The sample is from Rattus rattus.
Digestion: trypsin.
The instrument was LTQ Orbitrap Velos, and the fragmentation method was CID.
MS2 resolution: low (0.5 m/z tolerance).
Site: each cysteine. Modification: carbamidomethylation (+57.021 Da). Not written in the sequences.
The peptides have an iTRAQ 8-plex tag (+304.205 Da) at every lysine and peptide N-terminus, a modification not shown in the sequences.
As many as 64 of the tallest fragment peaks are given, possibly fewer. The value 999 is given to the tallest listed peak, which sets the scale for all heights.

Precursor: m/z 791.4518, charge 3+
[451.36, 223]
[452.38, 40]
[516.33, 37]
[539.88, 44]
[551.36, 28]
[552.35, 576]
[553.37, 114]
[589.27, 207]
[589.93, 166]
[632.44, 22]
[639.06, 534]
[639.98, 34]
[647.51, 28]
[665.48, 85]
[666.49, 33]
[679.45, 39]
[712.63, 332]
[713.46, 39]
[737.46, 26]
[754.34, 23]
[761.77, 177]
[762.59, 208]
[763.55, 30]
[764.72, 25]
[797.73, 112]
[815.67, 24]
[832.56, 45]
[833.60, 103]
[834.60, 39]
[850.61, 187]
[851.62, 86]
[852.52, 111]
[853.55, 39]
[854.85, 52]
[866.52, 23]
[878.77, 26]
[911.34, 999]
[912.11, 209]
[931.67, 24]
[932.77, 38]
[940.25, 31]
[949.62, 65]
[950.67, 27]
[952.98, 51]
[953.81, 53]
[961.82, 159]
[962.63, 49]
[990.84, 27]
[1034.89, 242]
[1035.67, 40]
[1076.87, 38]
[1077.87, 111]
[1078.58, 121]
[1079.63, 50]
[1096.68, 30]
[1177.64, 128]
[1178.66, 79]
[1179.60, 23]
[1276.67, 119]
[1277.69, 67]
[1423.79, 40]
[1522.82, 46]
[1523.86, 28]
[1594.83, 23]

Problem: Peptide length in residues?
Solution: Peptide length = 16 residues.

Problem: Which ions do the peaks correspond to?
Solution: 451.36 -> y1+ +K; 552.35 -> y2+ +T; 665.48 -> y3+ +L; 850.61 -> y5+ +AN; 1096.68 -> y7+ +FV; 737.46 -> b4+; 852.52 -> b5+ +D; 1078.58 -> b7+ +PE; 1177.64 -> b8+ +V; 589.27 -> b8++; 1276.67 -> b9+ +V; 639.06 -> b9++; 1522.82 -> b11+ +FV; 797.73 -> b12++ +A; 911.34 -> b14++ +NL; 961.82 -> b15++ +T; 647.51 -> y3-H2O+; 832.56 -> y5-H2O+; 833.60 -> y5-NH3+; 712.63 -> y10++ or b10++; 452.38 -> y1+ 13C; 553.37 -> y2+ 13C; 666.49 -> y3+ 13C; 834.60 -> y5-NH3+ 13C; 851.62 -> y5+ 13C; 853.55 -> b5+ 13C; 1178.66 -> b8+ 13C; 1277.69 -> b9+ 13C; 1523.86 -> b11+ 13C

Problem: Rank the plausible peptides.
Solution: AM[+15.9949]ITDPEVVFVANLTK
Est. probability: 99%

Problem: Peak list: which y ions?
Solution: y1, y2, y3, y5 and y7.

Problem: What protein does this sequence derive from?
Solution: Vacuolar protein sorting 13 homolog C (Vps13c, A0A8I5ZMR7, Rattus norvegicus), residues 2079 to 2094.